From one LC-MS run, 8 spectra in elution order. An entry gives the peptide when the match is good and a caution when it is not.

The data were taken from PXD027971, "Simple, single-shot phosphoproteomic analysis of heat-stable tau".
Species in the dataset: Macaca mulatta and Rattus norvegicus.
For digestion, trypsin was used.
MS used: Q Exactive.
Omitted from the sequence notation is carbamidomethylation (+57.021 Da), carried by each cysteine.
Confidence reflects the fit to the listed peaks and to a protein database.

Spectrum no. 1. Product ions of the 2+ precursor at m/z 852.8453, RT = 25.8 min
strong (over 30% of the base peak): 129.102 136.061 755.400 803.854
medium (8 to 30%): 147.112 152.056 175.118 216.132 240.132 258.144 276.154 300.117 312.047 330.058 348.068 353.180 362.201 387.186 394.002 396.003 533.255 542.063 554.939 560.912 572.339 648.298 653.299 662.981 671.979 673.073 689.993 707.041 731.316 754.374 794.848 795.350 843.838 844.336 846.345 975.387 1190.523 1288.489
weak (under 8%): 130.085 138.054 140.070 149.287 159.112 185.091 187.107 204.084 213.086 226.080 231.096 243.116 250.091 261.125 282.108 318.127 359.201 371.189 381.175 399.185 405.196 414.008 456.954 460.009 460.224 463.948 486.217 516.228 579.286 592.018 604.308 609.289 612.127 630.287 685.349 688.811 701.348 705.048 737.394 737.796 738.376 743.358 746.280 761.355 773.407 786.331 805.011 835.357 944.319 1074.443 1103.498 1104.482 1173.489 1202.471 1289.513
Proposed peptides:
  ETSVSKEDT[Phospho]DQEEK, probability 0.99
Precursor mass error: -0.8 ppm
Bond coverage: 8 of 13
Protein's organism: Rattus norvegicus
Observed mass: 1703.676 Da
Peak identities: 129.102 is y1-H2O; 803.854 is precursor-H3PO4^2; 300.117 is b3-H2O; 533.255 is y4; 147.112 is y1; 276.154 is y2; 258.144 is y2-H2O; 975.387 is y8-H3PO4; 844.336 is precursor-NH3^2; 846.345 is y7-H3PO4; 1288.489 is y10; 843.838 is precursor-H2O^2; 731.316 is y6-H3PO4; 387.186 is y3-H2O; 516.228 is y4-NH3; 130.085 is y1-NH3; 318.127 is b3; 486.217 is b5-H2O; 688.811 is y12-H3PO4^2; 737.796 is y12^2; 399.185 is b4-H2O; 405.196 is y3; 743.358 is b7-H2O; 213.086 is b2-H2O; 1074.443 is b10-H3PO4; 944.319 is y7; 231.096 is b2

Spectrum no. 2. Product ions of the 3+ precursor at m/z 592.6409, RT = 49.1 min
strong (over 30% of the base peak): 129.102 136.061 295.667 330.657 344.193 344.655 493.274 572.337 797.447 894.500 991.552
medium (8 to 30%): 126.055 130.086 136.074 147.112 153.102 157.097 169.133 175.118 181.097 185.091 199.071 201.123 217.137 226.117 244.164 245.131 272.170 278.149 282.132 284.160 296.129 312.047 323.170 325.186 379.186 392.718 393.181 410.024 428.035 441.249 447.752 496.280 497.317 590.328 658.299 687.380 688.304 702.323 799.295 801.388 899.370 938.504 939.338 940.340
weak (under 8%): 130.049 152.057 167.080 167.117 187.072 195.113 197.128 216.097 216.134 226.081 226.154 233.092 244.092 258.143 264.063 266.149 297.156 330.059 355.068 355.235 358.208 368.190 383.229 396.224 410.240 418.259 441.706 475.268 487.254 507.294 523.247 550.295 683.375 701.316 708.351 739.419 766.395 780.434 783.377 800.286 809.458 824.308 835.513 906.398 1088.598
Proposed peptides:
  SKT[Phospho]PPPPPPPQPVQTK, probability 0.75
  S[Phospho]KTPPPPPPPQPVQTK, probability 0.25
The peaks do not settle the modification site.
Protein's organism: Rattus norvegicus
Observed mass: 1774.901 Da
Peak identities (best match): 894.500 is y8; 797.447 is y7; 572.337 is y5; 344.655 is b6^2; 344.193 is b7-H3PO4^2; 129.102 is y1-H2O; 295.667 is b6-H3PO4^2; 991.552 is y9; 493.274 is b5-H3PO4; 296.129 is b5^2; 392.718 is b8-H3PO4^2; 393.181 is b7^2; 147.112 is y1; 590.328 is b6-H3PO4; 447.752 is y8^2; 226.117 is internal-PQ; 130.086 is y1-NH3; 325.186 is internal-QPV; 688.304 is b6; 496.280 is y9^2; 169.133 is internal-PV-CO; 687.380 is b7-H3PO4; 441.249 is b9-H3PO4^2; 323.170 is internal-PPQ; 550.295 is internal-PQPVQ; 167.117 is internal-PP-CO; 1088.598 is y10; 195.113 is internal-PP; 358.208 is y3-H2O; 683.375 is y6-NH3; 396.224 is b4-H3PO4; 197.128 is internal-PV; 441.706 is b8^2; 216.134 is b2

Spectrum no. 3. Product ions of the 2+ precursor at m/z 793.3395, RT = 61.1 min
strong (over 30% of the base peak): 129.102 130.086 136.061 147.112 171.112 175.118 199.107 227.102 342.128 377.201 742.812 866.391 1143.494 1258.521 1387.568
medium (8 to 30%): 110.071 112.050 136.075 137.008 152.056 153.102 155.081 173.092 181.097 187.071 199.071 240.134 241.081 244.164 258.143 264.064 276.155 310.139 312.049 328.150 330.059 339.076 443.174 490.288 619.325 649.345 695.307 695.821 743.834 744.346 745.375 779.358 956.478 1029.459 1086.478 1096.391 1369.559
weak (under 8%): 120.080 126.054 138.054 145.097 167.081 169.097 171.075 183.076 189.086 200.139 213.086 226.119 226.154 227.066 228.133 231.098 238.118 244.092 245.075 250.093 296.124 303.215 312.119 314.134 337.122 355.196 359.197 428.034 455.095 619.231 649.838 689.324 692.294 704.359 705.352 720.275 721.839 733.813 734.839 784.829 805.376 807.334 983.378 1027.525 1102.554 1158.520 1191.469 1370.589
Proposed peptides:
  TPEDGGYSCEITEK, probability 0.99
Precursor mass error: +1.9 ppm
Bond coverage: 13 of 13
Protein's organism: Rattus norvegicus
Observed mass: 1584.664 Da
Peak identities: 129.102 is y1-H2O; 199.107 is b2; 1258.521 is y11; 377.201 is y3; 742.812 is y13^2; 1143.494 is y10; 866.391 is y7; 171.112 is a2; 147.112 is y1; 227.102 is internal-PE; 130.086 is y1-NH3; 342.128 is internal-PED; 1387.568 is y12; 1029.459 is y8; 1086.478 is y9; 443.174 is b4; 490.288 is y4; 258.143 is y2-H2O; 779.358 is y6; 136.075 is Y immonium; 276.155 is y2; 328.150 is b3; 310.139 is b3-H2O; 1096.391 is b10; 181.097 is b2-H2O; 619.325 is y5; 1369.559 is y12-H2O; 784.829 is precursor-NH3^2; 231.098 is internal-TE; 245.075 is internal-ED; 720.275 is b7; 1191.469 is b11-H2O; 619.231 is internal-PEDGGY; 213.086 is internal-TE-H2O; 733.813 is y13-H2O^2; 227.066 is internal-ED-H2O; 359.197 is y3-H2O

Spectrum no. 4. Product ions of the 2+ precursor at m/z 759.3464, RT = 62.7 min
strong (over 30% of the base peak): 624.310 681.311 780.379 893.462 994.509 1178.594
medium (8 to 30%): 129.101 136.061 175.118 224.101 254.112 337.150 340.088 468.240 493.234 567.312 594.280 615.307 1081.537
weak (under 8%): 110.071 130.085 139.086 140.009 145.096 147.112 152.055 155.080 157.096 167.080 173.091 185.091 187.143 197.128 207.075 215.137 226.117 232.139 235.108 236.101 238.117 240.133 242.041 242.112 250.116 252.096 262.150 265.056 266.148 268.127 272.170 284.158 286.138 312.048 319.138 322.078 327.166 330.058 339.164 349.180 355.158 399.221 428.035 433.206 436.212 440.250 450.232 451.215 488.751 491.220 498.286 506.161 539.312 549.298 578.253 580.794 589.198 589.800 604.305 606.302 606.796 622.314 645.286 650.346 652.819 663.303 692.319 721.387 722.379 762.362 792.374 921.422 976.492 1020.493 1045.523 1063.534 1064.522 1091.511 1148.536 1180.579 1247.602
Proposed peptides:
  ATS[Phospho]PSTLVSTGSSSR, probability 0.99
Precursor mass error: +0.8 ppm
Bond coverage: 13 of 14
Protein's organism: Rattus norvegicus
Observed mass: 1516.678 Da
Peak identities: 681.311 is y7; 780.379 is y8; 624.310 is y13-H3PO4^2; 994.509 is y10; 893.462 is y9; 1178.594 is y12; 594.280 is y6; 493.234 is y5; 1081.537 is y11; 175.118 is y1; 340.088 is b3; 322.078 is b3-H2O; 185.091 is internal-PS; 167.080 is internal-PS-H2O; 173.091 is b2; 589.800 is y12^2; 1063.534 is y11-H2O; 399.221 is internal-PSTL; 268.127 is internal-PST-H2O; 349.180 is y3; 155.080 is b2-H2O; 339.164 is b4-H3PO4; 215.137 is internal-TL; 498.286 is internal-PSTLV; 506.161 is b5-H2O; 976.492 is y10-H2O; 436.212 is y4; 762.362 is y8-H2O; 157.096 is internal-PS-CO; 145.096 is a2; 1247.602 is y13-H3PO4; 286.138 is internal-PST; 488.751 is y10-H2O^2; 663.303 is y7-H2O; 1064.522 is y11-NH3; 187.143 is internal-TL-CO; 262.150 is y2; 242.112 is b3-H3PO4; 265.056 is internal-S[Phospho]P; 580.794 is y12-H2O^2; 197.128 is internal-TL-H2O

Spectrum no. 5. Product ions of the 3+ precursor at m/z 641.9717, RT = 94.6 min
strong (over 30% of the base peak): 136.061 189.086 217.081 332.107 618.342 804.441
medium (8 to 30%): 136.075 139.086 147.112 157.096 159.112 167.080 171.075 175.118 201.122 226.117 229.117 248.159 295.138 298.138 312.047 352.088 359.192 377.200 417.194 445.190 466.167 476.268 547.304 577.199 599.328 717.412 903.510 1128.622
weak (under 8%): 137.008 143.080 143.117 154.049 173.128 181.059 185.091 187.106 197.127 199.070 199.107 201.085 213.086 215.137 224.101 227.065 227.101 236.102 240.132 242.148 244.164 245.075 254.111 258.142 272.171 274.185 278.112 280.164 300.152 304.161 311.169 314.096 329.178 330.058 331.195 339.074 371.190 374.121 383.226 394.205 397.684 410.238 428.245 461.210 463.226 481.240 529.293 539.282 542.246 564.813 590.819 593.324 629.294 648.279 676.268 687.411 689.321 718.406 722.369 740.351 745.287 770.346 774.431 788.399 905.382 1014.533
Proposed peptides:
  SEDLPSS[Phospho]PQVSVAAVETK, probability 0.90
  SEDLPS[Phospho]SPQVSVAAVETK, probability 0.10
The peaks do not settle the modification site.
Precursor mass error: +3.0 ppm
Bond coverage: 14 of 17
Protein's organism: Rattus norvegicus
Observed mass: 1922.893 Da
Peak identities (best match): 332.107 is b3; 804.441 is y8; 217.081 is b2; 618.342 is y6; 189.086 is a2; 903.510 is y9; 201.122 is internal-DL-CO; 248.159 is y2; 599.328 is y12-H3PO4^2; 476.268 is y4; 717.412 is y7; 577.199 is internal-PSS[Phospho]PQ; 147.112 is y1; 547.304 is y5; 445.190 is b4; 417.194 is a4; 167.080 is internal-PS-H2O; 359.192 is y3-H2O; 352.088 is internal-PSS[Phospho]; 226.117 is internal-PQ; 159.112 is internal-VS-CO; 377.200 is y3; 157.096 is internal-PS-CO; 229.117 is internal-DL; 1128.622 is y11; 329.178 is internal-SVAA; 199.070 is b2-H2O; 245.075 is internal-ED; 242.148 is internal-VAA; 185.091 is internal-PS; 258.142 is internal-SVA; 314.096 is b3-H2O; 187.106 is internal-VS; 542.246 is b5; 143.080 is internal-AA; 676.268 is internal-PSS[Phospho]PQV; 564.813 is y11^2; 740.351 is y14^2; 1014.533 is y10-NH3; 529.293 is y5-H2O; 371.190 is internal-AAVE; 227.065 is internal-ED-H2O; 300.152 is internal-AVE; 240.132 is internal-SVA-H2O

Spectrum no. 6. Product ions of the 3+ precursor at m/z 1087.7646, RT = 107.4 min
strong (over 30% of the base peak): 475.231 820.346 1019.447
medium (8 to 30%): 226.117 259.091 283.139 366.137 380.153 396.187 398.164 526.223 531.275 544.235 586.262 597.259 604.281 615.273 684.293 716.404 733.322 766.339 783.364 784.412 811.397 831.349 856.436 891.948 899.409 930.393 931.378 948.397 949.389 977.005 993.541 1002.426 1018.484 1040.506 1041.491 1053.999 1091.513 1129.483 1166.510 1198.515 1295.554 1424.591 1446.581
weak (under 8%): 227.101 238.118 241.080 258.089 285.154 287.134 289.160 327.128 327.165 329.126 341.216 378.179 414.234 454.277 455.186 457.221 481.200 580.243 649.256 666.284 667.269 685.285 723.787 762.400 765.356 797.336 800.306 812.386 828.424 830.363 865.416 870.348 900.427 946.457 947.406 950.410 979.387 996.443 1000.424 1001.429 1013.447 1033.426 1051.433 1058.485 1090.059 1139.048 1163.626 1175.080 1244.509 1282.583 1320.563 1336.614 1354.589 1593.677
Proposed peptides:
  EGTQQASEGYFSQS[Phospho]QEEEFAQSEEPCAK, probability 0.50
  EGTQQASEGYFS[Phospho]QSQEEEFAQSEEPCAK, probability 0.35
  EGTQQAS[Phospho]EGYFSQSQEEEFAQSEEPCAK, probability 0.10
The peaks do not settle the modification site.
Protein's organism: Rattus norvegicus
Observed mass: 3260.272 Da
Peak identities (best match): 475.231 is y4; 820.346 is y7; 1019.447 is y9; 1166.510 is y10; 948.397 is y8; 931.378 is y8-NH3; 597.259 is b6-H2O; 733.322 is y6; 604.281 is y5; 398.164 is b4-H2O; 1295.554 is y11; 526.223 is b5-H2O; 1424.591 is y12; 544.235 is b5; 615.273 is b6; 930.393 is y8-H2O; 684.293 is b7-H2O; 1198.515 is b11; 831.349 is b8; 586.262 is y5-H2O; 259.091 is internal-EE; 1002.426 is y9-NH3; 1051.433 is b10; 378.179 is y3; 227.101 is internal-EP; 1001.429 is y9-H2O; 258.089 is internal-PC; 685.285 is b7-NH3; 238.118 is y4^2; 287.134 is internal-GTQ; 1033.426 is b10-H2O; 329.126 is internal-PCA; 241.080 is internal-EE-H2O; 870.348 is b9-H2O; 457.221 is y4-H2O

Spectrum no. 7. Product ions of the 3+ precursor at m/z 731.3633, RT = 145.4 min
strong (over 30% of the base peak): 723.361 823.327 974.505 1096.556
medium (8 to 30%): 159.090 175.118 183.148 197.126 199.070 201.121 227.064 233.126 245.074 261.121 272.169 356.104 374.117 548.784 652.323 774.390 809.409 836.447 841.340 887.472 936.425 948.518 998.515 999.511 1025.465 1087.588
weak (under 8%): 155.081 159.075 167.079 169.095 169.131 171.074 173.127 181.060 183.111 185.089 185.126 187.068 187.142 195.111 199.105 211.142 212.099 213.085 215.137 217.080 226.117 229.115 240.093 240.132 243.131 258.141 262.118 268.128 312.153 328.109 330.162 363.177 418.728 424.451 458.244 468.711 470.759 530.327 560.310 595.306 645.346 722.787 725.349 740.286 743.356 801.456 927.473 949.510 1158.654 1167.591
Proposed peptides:
  RTS[Phospho]SLDTLAAPYLAGHWPR, probability 0.40
  RTSS[Phospho]LDTLAAPYLAGHWPR, probability 0.35
  RT[Phospho]SSLDTLAAPYLAGHWPR, probability 0.20
The peaks do not settle the modification site.
Observed mass: 2191.068 Da
Peak identities (best match): 1096.556 is y9; 723.361 is y6; 823.327 is b7-H2O; 836.447 is y7; 999.511 is y8; 652.323 is y5; 175.118 is y1; 998.515 is b10-H3PO4; 548.784 is y9^2; 233.126 is internal-PY-CO; 272.169 is y2; 1025.465 is b9; 841.340 is b7; 261.121 is internal-PY; 197.126 is internal-TL-H2O; 159.090 is W immonium; 201.121 is internal-SL; 936.425 is b8-H2O; 199.070 is internal-DT-H2O; 927.473 is b9-H3PO4; 173.127 is internal-SL-CO; 1167.591 is y10; 169.095 is internal-AP; 217.080 is internal-DT; 743.356 is b7-H3PO4; 458.244 is y3; 187.142 is internal-TL-CO; 725.349 is precursor-H2O^3; 418.728 is y7^2; 240.132 is internal-AAP; 468.711 is b8-H2O^2; 312.153 is internal-LDT-H2O; 740.286 is b6; 595.306 is y4; 213.085 is b3^2; 183.111 is internal-SL-H2O; 215.137 is internal-TL; 330.162 is internal-LDT; 229.115 is internal-LD; 185.126 is internal-LA

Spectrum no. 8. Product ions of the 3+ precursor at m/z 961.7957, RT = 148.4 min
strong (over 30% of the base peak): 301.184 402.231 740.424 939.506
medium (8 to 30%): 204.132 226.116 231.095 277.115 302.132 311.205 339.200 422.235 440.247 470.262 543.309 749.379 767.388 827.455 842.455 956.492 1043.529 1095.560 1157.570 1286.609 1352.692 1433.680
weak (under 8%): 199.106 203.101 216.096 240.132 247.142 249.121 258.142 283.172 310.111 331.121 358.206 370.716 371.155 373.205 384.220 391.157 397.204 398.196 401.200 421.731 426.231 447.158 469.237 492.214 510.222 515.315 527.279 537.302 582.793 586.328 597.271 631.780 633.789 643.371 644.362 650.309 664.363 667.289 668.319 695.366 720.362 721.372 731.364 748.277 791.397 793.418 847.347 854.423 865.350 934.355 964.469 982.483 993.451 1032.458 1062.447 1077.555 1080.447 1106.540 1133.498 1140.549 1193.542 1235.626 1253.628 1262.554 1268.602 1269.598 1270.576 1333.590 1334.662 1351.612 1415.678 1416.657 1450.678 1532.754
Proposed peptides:
  TEAVS[Phospho]PTVSQLSAVFENSESPGAITPGK, probability 0.98
Precursor mass error: +2.3 ppm
Bond coverage: 18 of 27
Protein's organism: Rattus norvegicus
Observed mass: 2882.365 Da
Peak identities: 301.184 is y3; 402.231 is y4; 740.424 is y8; 827.455 is y9; 767.388 is b8-H3PO4; 1157.570 is y12; 1433.680 is y14; 204.132 is y2; 302.132 is b3; 1043.529 is y11; 231.095 is b2; 956.492 is y10; 1286.609 is y13; 440.247 is internal-PGAIT; 226.116 is internal-PGA; 1352.692 is b14-H3PO4; 339.200 is internal-PGAI; 277.115 is internal-FE; 1095.560 is b11-H3PO4; 1416.657 is y14-NH3; 1140.549 is y12-NH3; 1080.447 is b10; 668.319 is b7-H3PO4; 515.315 is y5; 216.096 is internal-SQ; 1253.628 is b13-H3PO4; 384.220 is y4-H2O; 1269.598 is y13-NH3; 401.200 is b4; 982.483 is b10-H3PO4; 847.347 is b8-H2O; 1262.554 is b12-H2O; 258.142 is internal-SAV; 283.172 is y3-H2O; 1193.542 is b11; 391.157 is internal-FEN; 643.371 is y7; 249.121 is internal-FE-CO; 1333.590 is b13-H2O; 1532.754 is y15; 203.101 is a2; 854.423 is b9-H3PO4; 373.205 is a4; 371.155 is internal-ESPG; 1351.612 is b13; 1062.447 is b10-H2O; 370.716 is y8^2; 247.142 is internal-VF; 748.277 is b7-H2O; 199.106 is internal-PT; 331.121 is internal-ENS; 1450.678 is b14; 1268.602 is y13-H2O; 537.302 is internal-PGAITP; 1415.678 is y14-H2O; 240.132 is internal-SAV-H2O